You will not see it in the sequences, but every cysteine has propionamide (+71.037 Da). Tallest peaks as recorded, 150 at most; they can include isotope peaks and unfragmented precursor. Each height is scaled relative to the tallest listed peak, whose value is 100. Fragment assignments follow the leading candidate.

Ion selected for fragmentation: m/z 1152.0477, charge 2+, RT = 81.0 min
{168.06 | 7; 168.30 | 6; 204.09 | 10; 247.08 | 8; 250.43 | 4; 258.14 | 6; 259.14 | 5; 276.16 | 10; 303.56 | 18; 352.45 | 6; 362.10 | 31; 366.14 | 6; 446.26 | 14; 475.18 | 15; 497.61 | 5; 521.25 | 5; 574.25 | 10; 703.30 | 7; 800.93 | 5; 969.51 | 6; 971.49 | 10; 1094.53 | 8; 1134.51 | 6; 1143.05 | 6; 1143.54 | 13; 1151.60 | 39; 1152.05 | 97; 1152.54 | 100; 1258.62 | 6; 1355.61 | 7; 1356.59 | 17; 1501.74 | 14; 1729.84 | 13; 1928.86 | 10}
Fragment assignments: 276.16 (y2), 446.26 (y4), 1501.74 (y13), 1729.84 (y15), 971.49 (y17++), 1094.53 (y19++), 247.08 (b2), 362.10 (b3), 475.18 (b4), 574.25 (b5), 703.30 (b6), 1356.59 (b12), 1928.86 (b17), 258.14 (y2-H2O), 1143.05 (p-H2O++), 1143.54 (p-NH3++), 1152.05 (p++), 1152.54 (p++ 13C)
Rank 1: DMDLVEVNEAFAPQYLAVEK plus a sodium ion in place of a proton (+21.982 Da), site not determined
How sure: strong

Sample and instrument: The sample is from Bos taurus. Experimental condition: strain: German Holstein; material: kidney cortex and medulla; medium: total mixed ration, 15% crude protein. The digesting enzyme was trypsin. For these measurements the instrument was Q Exactive HF.